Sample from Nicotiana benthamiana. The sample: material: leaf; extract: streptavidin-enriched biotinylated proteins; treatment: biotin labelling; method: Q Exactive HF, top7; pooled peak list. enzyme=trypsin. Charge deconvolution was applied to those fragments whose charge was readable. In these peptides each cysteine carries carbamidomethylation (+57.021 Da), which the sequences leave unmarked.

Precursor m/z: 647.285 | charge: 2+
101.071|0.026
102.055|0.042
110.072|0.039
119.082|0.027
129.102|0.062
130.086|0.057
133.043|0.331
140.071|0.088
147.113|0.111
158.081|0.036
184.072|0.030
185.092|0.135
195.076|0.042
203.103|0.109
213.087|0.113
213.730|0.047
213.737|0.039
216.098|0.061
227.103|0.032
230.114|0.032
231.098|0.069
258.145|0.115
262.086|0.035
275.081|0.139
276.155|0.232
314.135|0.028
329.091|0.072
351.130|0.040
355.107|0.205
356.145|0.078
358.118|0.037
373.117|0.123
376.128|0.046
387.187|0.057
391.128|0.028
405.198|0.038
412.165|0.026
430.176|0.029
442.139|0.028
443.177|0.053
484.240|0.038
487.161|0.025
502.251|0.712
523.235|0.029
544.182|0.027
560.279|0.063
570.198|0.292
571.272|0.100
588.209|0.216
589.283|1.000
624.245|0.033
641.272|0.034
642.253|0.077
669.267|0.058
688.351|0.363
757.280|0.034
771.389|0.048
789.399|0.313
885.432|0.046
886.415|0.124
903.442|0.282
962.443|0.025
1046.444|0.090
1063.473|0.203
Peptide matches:
1. ETCNTVSPEEK | high
Elemental formula: C51H84N14O23S
Theoretical neutral mass: 1292.5554 Da
Intensity explained: 80%
Order not fixed by the main ion series: E1-T2
Explained peaks: 147.113: y1; 276.155: y2; 405.198: y3; 502.251: y4; 589.283: y5; 688.351: y6; 789.399: y7; 903.442: y8; 1063.473: y9; 231.098: b2; 391.128: b3; 129.102: y1-H2O; 130.086: y1-NH3; 258.145: y2-H2O; 387.187: y3-H2O; 484.240: y4-H2O; 571.272: y5-H2O; 771.389: y7-H2O; 885.432: y8-H2O; 886.415: y8-NH3; 1046.444: y9-NH3; 523.235: y9-H2O++; 213.087: b2-H2O; 373.117: b3-H2O; 487.161: b4-H2O; 588.209: b5-H2O; 102.055: a1; 203.103: a2; 185.092: internal SP; 216.098: internal NT; 227.103: internal PE; 262.086: internal TC; 275.081: internal CN; 314.135: internal SPE; 356.145: internal PEE; 358.118: internal TCN-H2O; 376.128: internal TCN; 443.177: internal SPEE; 133.043: immonium C(cam)